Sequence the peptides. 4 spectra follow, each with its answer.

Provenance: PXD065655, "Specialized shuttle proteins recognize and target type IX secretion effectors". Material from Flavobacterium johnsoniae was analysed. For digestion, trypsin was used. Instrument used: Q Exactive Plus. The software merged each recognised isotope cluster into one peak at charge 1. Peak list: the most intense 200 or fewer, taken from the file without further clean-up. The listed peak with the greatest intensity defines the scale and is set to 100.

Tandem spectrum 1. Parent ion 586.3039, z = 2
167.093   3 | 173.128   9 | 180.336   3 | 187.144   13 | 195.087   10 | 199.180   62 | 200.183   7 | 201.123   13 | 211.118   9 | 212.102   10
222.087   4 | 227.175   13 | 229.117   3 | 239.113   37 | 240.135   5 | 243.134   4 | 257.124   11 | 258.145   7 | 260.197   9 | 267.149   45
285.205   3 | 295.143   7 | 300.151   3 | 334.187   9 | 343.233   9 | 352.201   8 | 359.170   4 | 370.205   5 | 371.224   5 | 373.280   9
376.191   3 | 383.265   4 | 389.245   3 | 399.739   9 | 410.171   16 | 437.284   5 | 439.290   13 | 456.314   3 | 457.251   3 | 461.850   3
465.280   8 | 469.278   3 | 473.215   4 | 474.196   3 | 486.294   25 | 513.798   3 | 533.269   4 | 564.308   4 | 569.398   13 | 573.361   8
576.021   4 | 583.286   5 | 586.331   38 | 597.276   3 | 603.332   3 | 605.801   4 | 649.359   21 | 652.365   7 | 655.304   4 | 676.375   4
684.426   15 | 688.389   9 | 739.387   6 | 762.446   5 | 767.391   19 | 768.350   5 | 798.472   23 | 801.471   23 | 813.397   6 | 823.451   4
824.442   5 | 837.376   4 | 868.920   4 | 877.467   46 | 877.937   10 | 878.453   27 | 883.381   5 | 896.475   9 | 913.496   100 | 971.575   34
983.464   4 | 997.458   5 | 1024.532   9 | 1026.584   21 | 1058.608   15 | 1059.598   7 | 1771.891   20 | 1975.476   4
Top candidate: FFDLYPELK (99%)
Molecular formula: C59H82N10O15; Precursor error: -2.4 ppm; Protein: Beta-lactamase (SAMN05444388_101731, A0A1M5H834); Order not fixed by the main ion series: L8-K9
Ions assigned:
260.197,y2
267.149,a2
295.143,b2
371.224,y3-H2O
389.245,y3
410.171,b3
486.294,y4
649.359,y5
762.446,y6
877.467,y7
1024.532,y8

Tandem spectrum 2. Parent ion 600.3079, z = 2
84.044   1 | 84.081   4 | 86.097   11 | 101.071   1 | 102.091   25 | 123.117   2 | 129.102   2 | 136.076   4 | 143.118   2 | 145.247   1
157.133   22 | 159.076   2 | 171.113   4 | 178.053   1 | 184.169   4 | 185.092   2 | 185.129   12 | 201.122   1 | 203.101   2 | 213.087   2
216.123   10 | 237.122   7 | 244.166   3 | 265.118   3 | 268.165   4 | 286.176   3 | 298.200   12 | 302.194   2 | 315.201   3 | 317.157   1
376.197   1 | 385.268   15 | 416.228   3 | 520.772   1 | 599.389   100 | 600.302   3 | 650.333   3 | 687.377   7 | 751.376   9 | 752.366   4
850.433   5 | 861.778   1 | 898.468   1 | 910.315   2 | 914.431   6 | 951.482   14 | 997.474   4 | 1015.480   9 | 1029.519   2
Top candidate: AITYTQM[Oxidation]VTR (90%)
Molecular formula: C51H86N14O17S; Precursor error: -0.3 ppm; Protein: prolyl oligopeptidase (Fjoh_5032, A5F9U0); Order not fixed by the main ion series: A1-I2, Q6-R10
Ions assigned:
84.044,Q-NH3 immonium
86.097,L/I immonium
101.071,Q immonium
136.076,Y immonium
157.133,a2
185.129,b2
268.165,b3-H2O
286.176,b3
317.157,y5-NH3++
376.197,y6++
650.333,y5
687.377,y6-CH4SO
751.376,y6
914.431,y7
997.474,y8-H2O
1015.480,y8

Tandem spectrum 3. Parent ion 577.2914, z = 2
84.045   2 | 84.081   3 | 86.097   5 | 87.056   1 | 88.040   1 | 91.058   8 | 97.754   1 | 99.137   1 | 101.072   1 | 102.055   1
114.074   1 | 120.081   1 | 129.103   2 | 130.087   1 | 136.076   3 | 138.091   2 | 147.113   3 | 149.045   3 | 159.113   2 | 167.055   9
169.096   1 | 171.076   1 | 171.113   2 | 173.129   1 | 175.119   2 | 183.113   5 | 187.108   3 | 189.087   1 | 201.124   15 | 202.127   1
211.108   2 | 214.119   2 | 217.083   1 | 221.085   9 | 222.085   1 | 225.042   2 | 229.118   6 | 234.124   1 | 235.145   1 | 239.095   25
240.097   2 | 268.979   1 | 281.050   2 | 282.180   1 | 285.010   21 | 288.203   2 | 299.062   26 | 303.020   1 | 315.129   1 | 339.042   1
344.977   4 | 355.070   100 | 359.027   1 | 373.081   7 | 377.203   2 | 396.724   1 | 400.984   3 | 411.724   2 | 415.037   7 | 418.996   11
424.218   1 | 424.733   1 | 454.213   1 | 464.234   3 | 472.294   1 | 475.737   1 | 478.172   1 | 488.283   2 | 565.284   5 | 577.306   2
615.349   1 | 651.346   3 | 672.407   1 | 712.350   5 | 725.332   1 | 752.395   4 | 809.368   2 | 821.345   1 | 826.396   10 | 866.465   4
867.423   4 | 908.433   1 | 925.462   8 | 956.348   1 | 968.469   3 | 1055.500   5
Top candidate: EVVNFTSTEK (99%)
Molecular formula: C50H80N12O19; Precursor error: +1.7 ppm; Protein: Candidate beta-galactosidase Glycoside hydrolase family 2 (Fjoh_4074, A5FCI9); Order not fixed by the main ion series: E1-V2, T8-E9
Ions assigned:
84.045,E-H2O immonium
84.081,K-NH3 immonium
87.056,N immonium
102.055,a1
120.081,F immonium
129.103,y1-H2O
130.087,y1-NH3
147.113,y1
201.124,a2
202.127,a2 13C
211.108,b2-H2O
229.118,b2
377.203,y3
424.218,b4-H2O
464.234,y4
565.284,y5
712.350,y6
809.368,y7-NH3
826.396,y7
908.433,y8-NH3
925.462,y8

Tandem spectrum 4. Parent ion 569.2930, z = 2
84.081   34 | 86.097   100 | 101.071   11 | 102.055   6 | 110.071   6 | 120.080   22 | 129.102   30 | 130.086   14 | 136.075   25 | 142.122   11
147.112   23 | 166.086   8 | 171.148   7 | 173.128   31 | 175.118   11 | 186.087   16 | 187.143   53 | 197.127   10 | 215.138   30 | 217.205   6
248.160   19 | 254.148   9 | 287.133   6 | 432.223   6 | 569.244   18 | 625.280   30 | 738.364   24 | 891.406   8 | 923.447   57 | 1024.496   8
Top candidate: LTGQIFDDTK (99%)
Molecular formula: C50H80N12O18; Precursor error: +0.1 ppm; Protein: Outer membrane receptor proteins, mostly Fe transport (SAMN05444388_103133, A0A1M5KNR4); Order not fixed by the main ion series: G3-Q4, F6-D8
Ions assigned:
84.081,K-NH3 immonium
86.097,L/I immonium
101.071,Q immonium
120.080,F immonium
129.102,y1-H2O
130.086,y1-NH3
147.112,y1
186.087,int GQ
187.143,a2
197.127,b2-H2O
215.138,b2
248.160,y2
254.148,b3-H2O
287.133,int TGQ
625.280,y5
738.364,y6
923.447,y8
1024.496,y9